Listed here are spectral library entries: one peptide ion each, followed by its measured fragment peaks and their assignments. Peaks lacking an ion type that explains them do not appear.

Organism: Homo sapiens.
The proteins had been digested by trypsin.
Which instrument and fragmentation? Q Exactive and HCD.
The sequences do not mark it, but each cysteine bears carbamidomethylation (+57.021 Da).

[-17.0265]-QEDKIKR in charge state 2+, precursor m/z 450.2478
> 175.1182: 100 y1
> 416.2962: 33 y3
> 303.2128: 28 y2
> 441.2481: 18 precursor-H2O++
> 158.0917: 16 y1-NH3
> 272.6991: 15 y4++
> 112.0866: 14 immonium R-NH3
> 597.2824: 10 b5
> 241.0800: 9 b2
> 213.0856: 9 a2
Assignment confidence: 0.95
Alternative assignments: EPEQLRK (0.05)